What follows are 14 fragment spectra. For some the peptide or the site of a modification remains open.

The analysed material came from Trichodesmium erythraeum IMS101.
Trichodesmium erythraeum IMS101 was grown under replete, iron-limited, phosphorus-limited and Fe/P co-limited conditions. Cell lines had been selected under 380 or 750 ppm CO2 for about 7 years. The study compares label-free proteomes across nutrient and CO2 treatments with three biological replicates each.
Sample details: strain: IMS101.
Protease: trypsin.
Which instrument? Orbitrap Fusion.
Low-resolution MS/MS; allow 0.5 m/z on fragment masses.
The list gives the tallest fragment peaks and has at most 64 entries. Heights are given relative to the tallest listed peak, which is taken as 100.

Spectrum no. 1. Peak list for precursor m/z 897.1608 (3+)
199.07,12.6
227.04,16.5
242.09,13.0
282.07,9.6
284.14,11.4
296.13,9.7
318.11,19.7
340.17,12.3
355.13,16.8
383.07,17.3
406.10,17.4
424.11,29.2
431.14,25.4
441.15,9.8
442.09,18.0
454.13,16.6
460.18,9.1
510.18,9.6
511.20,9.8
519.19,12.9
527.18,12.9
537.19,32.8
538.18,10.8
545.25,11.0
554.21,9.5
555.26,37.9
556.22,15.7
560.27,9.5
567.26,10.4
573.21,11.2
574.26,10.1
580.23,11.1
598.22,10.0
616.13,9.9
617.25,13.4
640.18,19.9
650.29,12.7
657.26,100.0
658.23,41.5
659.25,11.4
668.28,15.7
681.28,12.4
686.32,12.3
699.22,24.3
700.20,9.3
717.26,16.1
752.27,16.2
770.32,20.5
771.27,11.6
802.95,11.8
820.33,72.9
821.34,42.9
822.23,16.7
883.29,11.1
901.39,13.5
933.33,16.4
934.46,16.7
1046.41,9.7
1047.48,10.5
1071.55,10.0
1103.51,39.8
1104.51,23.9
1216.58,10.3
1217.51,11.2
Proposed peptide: ATSLSLIPTTTGSATAIGLIYPELNGK, 90%
Bond coverage: 12 of 26; Stretches of unproven order: A1-S5, P8-A16, N25-K27
Ions assigned: y3 at 318.11, y4 at 431.14, y5 at 560.27, y6 at 657.26, y7 at 820.33, y8 at 933.33, y9 at 1046.41, y10 at 1103.51, y11 at 1216.58, b5 at 460.18, b6 at 573.21, b7 at 686.32, b4-H2O at 355.13, b6-H2O at 555.26, b7-H2O at 668.28, a6 at 545.25, b6-H2O isotope at 556.22, y6 isotope at 658.23, y7 isotope at 821.34, y10 isotope at 1104.51

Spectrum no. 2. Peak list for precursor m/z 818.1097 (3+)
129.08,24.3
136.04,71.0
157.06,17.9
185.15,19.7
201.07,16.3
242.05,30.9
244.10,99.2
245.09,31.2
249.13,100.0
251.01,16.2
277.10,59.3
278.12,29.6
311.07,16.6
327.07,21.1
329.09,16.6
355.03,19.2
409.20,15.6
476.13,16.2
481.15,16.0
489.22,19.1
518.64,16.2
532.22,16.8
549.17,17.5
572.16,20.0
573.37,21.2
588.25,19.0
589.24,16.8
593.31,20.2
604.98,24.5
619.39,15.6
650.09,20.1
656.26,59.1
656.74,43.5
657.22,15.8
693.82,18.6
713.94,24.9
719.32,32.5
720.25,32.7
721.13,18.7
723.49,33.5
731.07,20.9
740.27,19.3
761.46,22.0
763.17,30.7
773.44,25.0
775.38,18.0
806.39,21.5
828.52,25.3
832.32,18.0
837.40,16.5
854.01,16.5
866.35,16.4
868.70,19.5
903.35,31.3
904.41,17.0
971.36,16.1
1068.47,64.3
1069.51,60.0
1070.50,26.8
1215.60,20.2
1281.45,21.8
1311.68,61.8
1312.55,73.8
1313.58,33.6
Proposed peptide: IYYGTQVTSKPPTIALFVNDPK, 90%
Bond coverage: 8 of 21; Stretches of unproven order: I1-Y2, Y3-S9, P11-I14, V18-D20, P21-K22
Ions assigned: y2 at 244.10, y5 at 572.16, y6 at 719.32, y7 at 832.32, y8 at 903.35, y12 at 1311.68, y12++ at 656.26, y13++ at 720.25, b2 at 277.10, b14++ at 775.38, y1-H2O at 129.08, a2 at 249.13, immonium Y at 136.04, y8 isotope at 904.41

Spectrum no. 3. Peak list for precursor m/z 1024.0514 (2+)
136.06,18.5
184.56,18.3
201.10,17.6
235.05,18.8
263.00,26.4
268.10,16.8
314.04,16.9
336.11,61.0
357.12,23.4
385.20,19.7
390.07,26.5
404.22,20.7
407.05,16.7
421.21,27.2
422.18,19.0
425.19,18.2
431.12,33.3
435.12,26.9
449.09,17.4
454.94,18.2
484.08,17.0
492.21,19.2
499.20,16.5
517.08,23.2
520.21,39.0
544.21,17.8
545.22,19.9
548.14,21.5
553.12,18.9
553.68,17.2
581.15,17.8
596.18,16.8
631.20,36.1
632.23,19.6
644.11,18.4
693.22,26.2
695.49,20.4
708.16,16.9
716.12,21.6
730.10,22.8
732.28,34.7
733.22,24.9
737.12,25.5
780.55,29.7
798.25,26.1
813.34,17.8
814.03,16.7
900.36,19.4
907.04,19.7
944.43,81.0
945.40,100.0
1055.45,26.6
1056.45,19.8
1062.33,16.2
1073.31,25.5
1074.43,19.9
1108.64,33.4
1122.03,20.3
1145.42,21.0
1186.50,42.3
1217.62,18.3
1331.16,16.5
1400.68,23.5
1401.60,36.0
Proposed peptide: VYGDLVTILEPDTSLGNLK, 99%
Bond coverage: 11 of 18; Stretches of unproven order: V1-Y2, G3-D4, T7-I8, P11-D12, G16-K19
Ions assigned: y4 at 431.12, y5 at 544.21, y6 at 631.20, y7 at 732.28, y9 at 944.43, y10 at 1073.31, y11 at 1186.50, y13 at 1400.68, b2 at 263.00, b4 at 435.12, b5 at 548.14, y3-NH3 at 357.12, y10-H2O at 1055.45, a2 at 235.05, a4 at 407.05, a5 at 520.21, immonium Y at 136.06, y6 isotope at 632.23, y10-H2O isotope at 1056.45, y10 isotope at 1074.43

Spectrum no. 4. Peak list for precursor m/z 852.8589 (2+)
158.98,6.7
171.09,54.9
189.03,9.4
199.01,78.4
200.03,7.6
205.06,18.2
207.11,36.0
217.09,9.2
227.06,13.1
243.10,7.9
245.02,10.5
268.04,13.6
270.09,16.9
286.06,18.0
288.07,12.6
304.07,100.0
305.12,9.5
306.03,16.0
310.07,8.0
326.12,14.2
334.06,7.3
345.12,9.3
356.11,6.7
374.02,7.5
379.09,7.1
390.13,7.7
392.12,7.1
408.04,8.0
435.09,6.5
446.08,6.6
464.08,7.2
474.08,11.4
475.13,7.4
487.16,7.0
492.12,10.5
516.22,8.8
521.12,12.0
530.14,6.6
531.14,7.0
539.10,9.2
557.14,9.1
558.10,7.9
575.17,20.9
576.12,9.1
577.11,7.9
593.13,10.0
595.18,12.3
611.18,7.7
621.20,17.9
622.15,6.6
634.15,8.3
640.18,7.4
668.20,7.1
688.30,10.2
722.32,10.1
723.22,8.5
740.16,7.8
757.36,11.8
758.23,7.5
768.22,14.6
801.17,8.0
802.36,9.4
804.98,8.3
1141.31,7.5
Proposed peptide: M(ox)GTWFFEDEIEPTS, 90%
Bond coverage: 5 of 13; Stretches of unproven order: M1-G2, F5-E11, T13-S14
Ions assigned: y2 at 207.11, y3 at 304.07, b2 at 205.06, b3 at 306.03, b4 at 492.12, y2-H2O at 189.03, y3-H2O at 286.06, b3-H2O at 288.07, b4-H2O at 474.08, b5-H2O at 621.20, b6-H2O at 768.22, b9-H2O at 1141.31, a4 at 464.08, a5 at 611.18, immonium W at 158.98

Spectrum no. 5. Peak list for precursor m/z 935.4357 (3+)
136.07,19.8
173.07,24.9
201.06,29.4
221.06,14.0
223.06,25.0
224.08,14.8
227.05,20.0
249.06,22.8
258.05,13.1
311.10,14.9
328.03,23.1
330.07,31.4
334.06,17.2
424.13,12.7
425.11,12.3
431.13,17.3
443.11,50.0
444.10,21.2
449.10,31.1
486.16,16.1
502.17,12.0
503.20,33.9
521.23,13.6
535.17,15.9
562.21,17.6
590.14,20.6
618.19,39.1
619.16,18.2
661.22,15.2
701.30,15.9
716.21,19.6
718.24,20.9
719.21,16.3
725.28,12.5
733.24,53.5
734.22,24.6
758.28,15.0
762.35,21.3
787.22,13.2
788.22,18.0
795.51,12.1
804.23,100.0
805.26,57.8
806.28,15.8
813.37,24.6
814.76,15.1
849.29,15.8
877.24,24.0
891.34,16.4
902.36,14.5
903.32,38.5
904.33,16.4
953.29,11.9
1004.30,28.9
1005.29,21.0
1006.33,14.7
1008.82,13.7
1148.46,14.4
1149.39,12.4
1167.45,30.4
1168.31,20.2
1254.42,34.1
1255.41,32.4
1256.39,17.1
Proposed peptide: VTFTPETDFAGPSSISYTVADDNNQK, 90%
Bond coverage: 11 of 25; Stretches of unproven order: V1-T2, F3-T4, P5-D8, F9-I15, N23-K26
Ions assigned: y4 at 503.20, y5 at 618.19, y6 at 733.24, y7 at 804.23, y8 at 903.32, y9 at 1004.30, y10 at 1167.45, y11 at 1254.42, b2 at 201.06, b4 at 449.10, b8 at 891.34, y2-NH3 at 258.05, y4-NH3 at 486.16, y6-NH3 at 716.21, y7-NH3 at 787.22, b3-H2O at 330.07, b4-H2O at 431.13, b7-H2O at 758.28, b11-H2O at 1148.46, a2 at 173.07, immonium Y at 136.07, y5 isotope at 619.16, y6 isotope at 734.22, y7 isotope at 805.26, y8 isotope at 904.33, y9 isotope at 1005.29, y10 isotope at 1168.31, y11 isotope at 1255.41

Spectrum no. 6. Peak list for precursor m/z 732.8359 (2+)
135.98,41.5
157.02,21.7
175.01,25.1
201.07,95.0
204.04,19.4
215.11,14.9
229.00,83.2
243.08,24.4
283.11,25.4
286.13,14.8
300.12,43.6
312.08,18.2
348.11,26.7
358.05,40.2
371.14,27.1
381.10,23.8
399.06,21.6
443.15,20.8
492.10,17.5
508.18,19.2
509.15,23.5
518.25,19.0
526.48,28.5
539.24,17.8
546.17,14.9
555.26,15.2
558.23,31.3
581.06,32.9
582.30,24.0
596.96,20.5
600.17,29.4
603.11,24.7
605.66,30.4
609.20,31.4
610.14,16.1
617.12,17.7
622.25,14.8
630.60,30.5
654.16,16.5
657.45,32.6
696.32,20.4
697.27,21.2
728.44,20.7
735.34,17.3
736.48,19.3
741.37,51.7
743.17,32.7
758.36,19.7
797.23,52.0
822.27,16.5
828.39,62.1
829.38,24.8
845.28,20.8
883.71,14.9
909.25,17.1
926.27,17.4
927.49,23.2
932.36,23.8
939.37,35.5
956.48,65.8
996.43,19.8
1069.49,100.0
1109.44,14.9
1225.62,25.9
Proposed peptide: EVFYETSFNSGGK, 99%
Bond coverage: 6 of 12; Stretches of unproven order: E1-V2, F3-Y4, F8-G11, G12-K13
Ions assigned: y2 at 204.04, y6 at 609.20, y7 at 696.32, y8 at 797.23, y8++ at 399.06, y9 at 926.27, b2 at 229.00, b4 at 539.24, y3-H2O at 243.08, y9-NH3 at 909.25, b3-H2O at 358.05, a2 at 201.07, y4 or a3 at 348.11, immonium Y at 135.98, y6 isotope at 610.14

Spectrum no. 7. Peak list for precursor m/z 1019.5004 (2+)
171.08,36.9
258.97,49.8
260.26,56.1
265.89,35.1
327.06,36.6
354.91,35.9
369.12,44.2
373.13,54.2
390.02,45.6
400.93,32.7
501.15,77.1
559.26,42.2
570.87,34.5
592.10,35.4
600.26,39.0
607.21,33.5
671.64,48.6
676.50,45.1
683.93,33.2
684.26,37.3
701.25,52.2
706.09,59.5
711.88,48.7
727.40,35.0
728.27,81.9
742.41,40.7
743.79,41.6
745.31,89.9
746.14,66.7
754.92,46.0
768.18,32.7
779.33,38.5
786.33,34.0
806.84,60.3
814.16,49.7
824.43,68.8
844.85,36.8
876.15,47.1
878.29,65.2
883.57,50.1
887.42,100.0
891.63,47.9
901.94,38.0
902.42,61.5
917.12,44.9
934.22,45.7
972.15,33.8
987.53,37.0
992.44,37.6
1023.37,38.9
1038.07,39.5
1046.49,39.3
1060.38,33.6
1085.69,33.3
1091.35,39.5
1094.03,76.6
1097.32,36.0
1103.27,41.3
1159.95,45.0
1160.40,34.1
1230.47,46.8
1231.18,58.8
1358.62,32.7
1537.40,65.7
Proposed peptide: KAWVWDDSGDPTKYEIK, 90%
Bond coverage: 4 of 16; Stretches of unproven order: K1-D6, D7-D10, P11-T12, K13-E15, I16-K17
Ions assigned: y2 at 260.26, b6 at 786.33, b10 at 1160.40, b12 at 1358.62

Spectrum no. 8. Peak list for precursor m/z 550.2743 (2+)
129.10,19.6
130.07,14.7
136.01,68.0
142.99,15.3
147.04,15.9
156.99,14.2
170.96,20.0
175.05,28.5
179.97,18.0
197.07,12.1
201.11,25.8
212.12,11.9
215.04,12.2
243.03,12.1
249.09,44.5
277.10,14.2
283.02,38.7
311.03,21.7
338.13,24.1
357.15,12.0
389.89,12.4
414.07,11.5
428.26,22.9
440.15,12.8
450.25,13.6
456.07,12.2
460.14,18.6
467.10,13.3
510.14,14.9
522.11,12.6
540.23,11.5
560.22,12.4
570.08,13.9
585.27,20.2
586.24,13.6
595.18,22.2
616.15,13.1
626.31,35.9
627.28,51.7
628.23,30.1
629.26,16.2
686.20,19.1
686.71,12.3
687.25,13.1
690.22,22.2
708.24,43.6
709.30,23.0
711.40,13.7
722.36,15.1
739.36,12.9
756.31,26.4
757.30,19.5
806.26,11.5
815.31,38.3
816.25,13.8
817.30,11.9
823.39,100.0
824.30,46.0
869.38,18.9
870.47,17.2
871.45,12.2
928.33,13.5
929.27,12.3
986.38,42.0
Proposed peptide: LYDLQEYR, 99%
Bond coverage: 7 of 7; Stretches of unproven order: none
Ions assigned: y1 at 175.05, y2 at 338.13, y3 at 467.10, y4 at 595.18, y5 at 708.24, y6 at 823.39, y7 at 986.38, b2 at 277.10, y6-NH3 at 806.26, a2 at 249.09, immonium Y at 136.01, y5 isotope at 709.30, y6 isotope at 824.30

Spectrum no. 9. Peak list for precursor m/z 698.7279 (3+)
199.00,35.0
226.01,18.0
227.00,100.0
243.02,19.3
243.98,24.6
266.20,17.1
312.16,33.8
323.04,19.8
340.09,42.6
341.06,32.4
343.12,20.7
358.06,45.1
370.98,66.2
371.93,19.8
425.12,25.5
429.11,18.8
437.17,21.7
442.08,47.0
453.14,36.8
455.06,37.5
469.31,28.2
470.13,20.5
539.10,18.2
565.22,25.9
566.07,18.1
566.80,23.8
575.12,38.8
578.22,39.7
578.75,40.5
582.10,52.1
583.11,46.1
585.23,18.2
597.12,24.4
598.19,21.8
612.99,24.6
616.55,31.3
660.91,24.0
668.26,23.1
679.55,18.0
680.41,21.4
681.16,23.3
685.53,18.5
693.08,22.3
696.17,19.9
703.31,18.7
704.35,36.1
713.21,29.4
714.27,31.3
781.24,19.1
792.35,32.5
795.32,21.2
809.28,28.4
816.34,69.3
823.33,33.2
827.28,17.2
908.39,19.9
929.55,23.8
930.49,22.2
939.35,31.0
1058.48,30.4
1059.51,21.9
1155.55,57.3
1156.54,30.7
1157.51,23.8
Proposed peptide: LENQDILLPEIIQELVSK, 90%
Bond coverage: 8 of 17; Stretches of unproven order: L1-E2, N3-I6, E14-K18
Ions assigned: y5 at 575.12, y6 at 703.31, y7 at 816.34, y8 at 929.55, y9 at 1058.48, y10 at 1155.55, y10++ at 578.75, b2 at 243.02, b6 at 713.21, b8 at 939.35, y4-NH3 at 429.11, b5-H2O at 582.10, b7-NH3 at 809.28, b6-NH3 or b12++ at 696.17, y9 isotope at 1059.51, y10 isotope at 1156.54

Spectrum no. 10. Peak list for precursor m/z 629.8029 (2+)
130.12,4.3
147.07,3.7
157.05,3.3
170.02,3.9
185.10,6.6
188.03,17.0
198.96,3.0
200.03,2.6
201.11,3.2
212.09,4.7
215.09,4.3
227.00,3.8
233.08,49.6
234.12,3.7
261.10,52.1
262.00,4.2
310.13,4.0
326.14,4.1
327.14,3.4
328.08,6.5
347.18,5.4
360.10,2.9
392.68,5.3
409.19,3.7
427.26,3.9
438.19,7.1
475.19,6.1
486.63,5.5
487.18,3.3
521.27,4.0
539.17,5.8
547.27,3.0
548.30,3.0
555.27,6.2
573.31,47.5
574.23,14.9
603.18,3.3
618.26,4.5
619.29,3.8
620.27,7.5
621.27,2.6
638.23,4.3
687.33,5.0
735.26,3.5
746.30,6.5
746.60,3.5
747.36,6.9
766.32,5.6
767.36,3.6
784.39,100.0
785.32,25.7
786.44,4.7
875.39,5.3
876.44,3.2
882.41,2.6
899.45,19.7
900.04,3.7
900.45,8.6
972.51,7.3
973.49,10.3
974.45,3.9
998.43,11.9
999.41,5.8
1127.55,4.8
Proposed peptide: MEVDPNPETVK, 99%
Bond coverage: 8 of 10; Stretches of unproven order: P7-E8, T9-V10
Ions assigned: y1 at 147.07, y3 at 347.18, y5 at 573.31, y6 at 687.33, y7 at 784.39, y7++ at 392.68, y8 at 899.45, y9 at 998.43, y10 at 1127.55, b2 at 261.10, b3 at 360.10, b4 at 475.19, y1-NH3 at 130.12, y8-NH3 at 882.41, a2 at 233.08, y5 isotope at 574.23, y7 isotope at 785.32, y9 isotope at 999.41

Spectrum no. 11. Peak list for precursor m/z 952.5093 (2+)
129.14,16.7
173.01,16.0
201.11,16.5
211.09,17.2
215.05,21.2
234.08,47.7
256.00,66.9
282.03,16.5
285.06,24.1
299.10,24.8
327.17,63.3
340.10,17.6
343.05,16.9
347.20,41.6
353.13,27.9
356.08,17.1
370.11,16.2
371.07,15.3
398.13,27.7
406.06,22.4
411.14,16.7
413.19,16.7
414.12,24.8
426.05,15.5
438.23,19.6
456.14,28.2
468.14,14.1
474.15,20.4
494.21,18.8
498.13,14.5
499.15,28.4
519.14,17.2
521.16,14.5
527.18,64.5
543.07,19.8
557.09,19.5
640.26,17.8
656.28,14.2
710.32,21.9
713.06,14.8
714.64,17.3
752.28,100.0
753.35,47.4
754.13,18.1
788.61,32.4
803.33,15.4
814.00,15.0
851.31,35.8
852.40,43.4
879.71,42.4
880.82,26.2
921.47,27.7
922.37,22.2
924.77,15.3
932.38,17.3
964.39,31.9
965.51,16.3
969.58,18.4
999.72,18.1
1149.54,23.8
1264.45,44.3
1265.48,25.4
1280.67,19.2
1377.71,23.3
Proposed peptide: AALAAEIDGQLVGSNFISK, 99%
Bond coverage: 12 of 18; Stretches of unproven order: A1-L3, G9-Q10, G13-N15, S18-K19
Ions assigned: y2 at 234.08, y3 at 347.20, y4 at 494.21, y7 at 752.28, y8 at 851.31, y9 at 964.39, y11 at 1149.54, y12 at 1264.45, y13 at 1377.71, b3 at 256.00, b4 at 327.17, b5 at 398.13, b6 at 527.18, b7 at 640.26, y1-H2O at 129.14, a4 at 299.10, a5 at 370.11, a6 at 499.15, y7 isotope at 753.35, y9 isotope at 965.51, y12 isotope at 1265.48

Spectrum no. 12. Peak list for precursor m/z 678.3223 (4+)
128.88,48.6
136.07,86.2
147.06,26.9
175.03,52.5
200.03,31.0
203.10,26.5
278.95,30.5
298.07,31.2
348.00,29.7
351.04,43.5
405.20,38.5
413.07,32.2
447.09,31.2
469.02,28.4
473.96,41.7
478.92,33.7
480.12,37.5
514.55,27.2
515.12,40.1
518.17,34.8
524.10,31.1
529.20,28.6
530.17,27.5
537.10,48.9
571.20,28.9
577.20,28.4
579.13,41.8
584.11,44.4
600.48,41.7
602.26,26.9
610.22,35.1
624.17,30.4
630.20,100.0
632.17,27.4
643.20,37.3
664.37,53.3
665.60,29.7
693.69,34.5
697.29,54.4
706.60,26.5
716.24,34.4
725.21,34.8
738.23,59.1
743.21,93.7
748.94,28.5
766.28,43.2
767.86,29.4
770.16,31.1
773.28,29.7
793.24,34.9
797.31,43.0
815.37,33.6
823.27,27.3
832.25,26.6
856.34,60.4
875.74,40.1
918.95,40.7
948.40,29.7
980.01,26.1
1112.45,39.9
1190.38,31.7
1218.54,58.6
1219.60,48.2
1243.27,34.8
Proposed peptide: EKPAELFYDNLM(ox)MGAQLIDC(cam)AHK, 55% or EKPAELFYDNLMM(ox)GAQLIDC(cam)AHK, 35%
The fragments leave the site open.
Ions assigned under the best match: y1 at 147.06, y4 at 515.12, y5 at 630.20, y6 at 743.21, y7 at 856.34, y10 at 1112.45, y16++ at 948.40, b7 at 815.37, b7-H2O at 797.31, immonium Y at 136.07

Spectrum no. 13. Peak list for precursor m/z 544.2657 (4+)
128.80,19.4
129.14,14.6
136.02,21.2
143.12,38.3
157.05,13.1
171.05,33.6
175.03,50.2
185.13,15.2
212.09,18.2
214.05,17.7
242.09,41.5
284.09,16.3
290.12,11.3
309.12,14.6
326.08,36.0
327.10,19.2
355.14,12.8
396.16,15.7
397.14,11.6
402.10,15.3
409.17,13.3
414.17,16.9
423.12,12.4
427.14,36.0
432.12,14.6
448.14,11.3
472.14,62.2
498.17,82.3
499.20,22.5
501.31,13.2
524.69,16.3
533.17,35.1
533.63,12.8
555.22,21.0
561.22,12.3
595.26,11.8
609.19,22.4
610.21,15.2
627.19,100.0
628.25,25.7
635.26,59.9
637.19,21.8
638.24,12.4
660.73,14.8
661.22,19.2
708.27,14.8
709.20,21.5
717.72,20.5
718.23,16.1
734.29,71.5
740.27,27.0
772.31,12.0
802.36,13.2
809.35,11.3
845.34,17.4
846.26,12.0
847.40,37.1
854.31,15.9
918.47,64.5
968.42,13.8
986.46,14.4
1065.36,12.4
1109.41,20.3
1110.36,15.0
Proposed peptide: GDKLFFHYTPNNLEAHDR, 99%
Bond coverage: 13 of 17; Stretches of unproven order: G1-L4, Y8-T9
Ions assigned: y1 at 175.03, y2 at 290.12, y3 at 427.14, y3++ at 214.05, y4 at 498.17, y5 at 627.19, y6 at 740.27, y7 at 854.31, y8 at 968.42, y9 at 1065.36, y9++ at 533.17, y12++ at 734.29, b4 at 414.17, b5 at 561.22, b6 at 708.27, b7 at 845.34, b7++ at 423.12, b9 at 1109.41, b9++ at 555.22, b11++ at 660.73, b12++ at 717.72, y1-H2O at 157.05, y3-H2O at 409.17, y5-H2O at 609.19, b3-NH3 at 284.09, b4-H2O at 396.16, immonium Y at 136.02, y4 isotope at 499.20, y5 isotope at 628.25, b7 isotope at 846.26, b9 isotope at 1110.36

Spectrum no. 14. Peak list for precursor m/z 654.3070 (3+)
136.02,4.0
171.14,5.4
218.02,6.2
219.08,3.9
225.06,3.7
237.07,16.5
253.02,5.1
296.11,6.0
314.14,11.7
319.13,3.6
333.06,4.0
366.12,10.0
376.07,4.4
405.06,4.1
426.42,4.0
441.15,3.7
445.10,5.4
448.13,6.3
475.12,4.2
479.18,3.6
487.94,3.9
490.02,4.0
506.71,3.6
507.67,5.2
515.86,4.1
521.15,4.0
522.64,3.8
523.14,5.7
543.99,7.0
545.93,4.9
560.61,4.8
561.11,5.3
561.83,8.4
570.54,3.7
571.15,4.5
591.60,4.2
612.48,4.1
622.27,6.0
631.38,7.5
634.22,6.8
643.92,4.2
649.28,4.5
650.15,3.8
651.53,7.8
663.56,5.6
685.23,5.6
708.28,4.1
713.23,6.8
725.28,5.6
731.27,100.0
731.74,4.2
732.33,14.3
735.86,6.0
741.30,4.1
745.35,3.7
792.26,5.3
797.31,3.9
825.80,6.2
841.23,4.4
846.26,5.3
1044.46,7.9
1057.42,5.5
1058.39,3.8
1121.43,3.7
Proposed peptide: VFNNLHDPSQTM(ox)IDDAK, 90%
Bond coverage: 5 of 16; Stretches of unproven order: V1-N4, L5-H6, P8-I13, A16-K17
Ions assigned: y2 at 218.02, y4 at 448.13, y10 at 1121.43, b4 at 475.12, b6 at 725.28